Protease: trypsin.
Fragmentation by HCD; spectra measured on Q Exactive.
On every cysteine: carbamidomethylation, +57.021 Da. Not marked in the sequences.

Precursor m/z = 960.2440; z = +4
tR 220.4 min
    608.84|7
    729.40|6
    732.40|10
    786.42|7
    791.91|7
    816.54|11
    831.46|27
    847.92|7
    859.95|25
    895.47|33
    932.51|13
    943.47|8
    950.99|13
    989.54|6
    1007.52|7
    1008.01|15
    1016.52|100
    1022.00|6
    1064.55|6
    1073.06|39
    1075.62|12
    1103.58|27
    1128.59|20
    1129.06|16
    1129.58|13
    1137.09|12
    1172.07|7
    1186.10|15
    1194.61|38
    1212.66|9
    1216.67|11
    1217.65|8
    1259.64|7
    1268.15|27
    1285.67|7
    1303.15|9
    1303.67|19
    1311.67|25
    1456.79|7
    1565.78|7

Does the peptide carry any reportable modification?
Negative.

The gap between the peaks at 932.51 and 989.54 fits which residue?
The gap is 57.03, which matches glycine (G), residue mass 57.02.

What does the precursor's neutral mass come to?
3836.947 Da, obtained as 4 × (m/z − 1.00728).

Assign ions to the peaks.
816.54: y7, 1075.62: y10, 1212.66: y11, 1456.79: y13, 786.42: y14 2+, 859.95: y15 2+, 895.47: y16 2+, 1016.52: y18 2+, 1073.06: y19 2+, 1137.09: y20 2+, 1194.61: y21 2+, 1268.15: y22 2+, 1311.67: y23 2+, 732.40: b6, 831.46: b7, 932.51: b8, 989.54: b9, 1103.58: b10, 1216.67: b11, 608.84: b11 2+, 1565.78: b14, 950.99: y17-NH3 2+, 1007.52: y18-H2O 2+, 1008.01: y18-NH3 2+, 1064.55: y19-NH3 2+, 1128.59: y20-NH3 2+, 1186.10: y21-NH3 2+, 1259.64: y22-NH3 2+, 1303.15: y23-NH3 2+, 1285.67: b12-H2O

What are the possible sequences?
#1 IKVDEFVTGNLSFDQINQAFDLMHSGDSIRTVLK - 99%

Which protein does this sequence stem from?
Alcohol dehydrogenase class-3 (Adh5, P28474), residues 340 to 373.

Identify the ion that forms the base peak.
m/z 1016.52 corresponds to y18 2+, i.e. the last 18 residues (NQAFDLMHSGDSIRTVLK), charge 2+.